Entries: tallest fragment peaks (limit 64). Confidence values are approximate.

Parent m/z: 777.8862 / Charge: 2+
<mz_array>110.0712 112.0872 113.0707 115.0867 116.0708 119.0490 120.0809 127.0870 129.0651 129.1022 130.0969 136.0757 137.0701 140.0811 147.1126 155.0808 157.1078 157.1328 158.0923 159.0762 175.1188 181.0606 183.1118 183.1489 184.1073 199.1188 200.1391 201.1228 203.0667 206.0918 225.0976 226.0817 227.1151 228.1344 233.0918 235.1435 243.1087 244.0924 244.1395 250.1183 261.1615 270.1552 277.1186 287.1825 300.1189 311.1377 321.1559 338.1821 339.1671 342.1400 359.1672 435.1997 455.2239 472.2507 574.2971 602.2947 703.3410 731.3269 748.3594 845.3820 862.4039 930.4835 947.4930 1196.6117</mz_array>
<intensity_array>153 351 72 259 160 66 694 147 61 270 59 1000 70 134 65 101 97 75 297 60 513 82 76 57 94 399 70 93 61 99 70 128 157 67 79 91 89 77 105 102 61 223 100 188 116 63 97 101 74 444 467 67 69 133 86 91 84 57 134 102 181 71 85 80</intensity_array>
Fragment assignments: 175.1188 y1, 338.1821 y2, 1196.6117 y9, 244.1395 b2, 359.1672 b3, 472.2507 b4, 748.3594 b6, 862.4039 b7, 157.1078 y1-H2O, 158.0923 y1-NH3, 321.1559 y2-NH3, 435.1997 y3-NH3, 227.1151 b2-NH3, 342.1400 b3-NH3, 455.2239 b4-NH3, 602.2947 b5-NH3, 845.3820 b7-NH3, 200.1391 int NL-CO, 203.0667 int SD, 226.0817 int EN-H2O, 228.1344 int NL, 243.1087 int QN, 244.0924 int EN, 261.1615 int LF, 277.1186 int FE, 112.0872 imm R-NH3, 120.0809 imm F, 136.0757 imm Y
Best hit: RSDLFENLQNYR
Match probability: 0.99
Modifications: none
Molecular formula: C67H103N21O22
Calculated mass: 1553.7587 Da
Bonds covered: 7 of 11
Observed mass: 1553.758 Da

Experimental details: enzyme=trypsin. The experiment used HCD for fragmentation.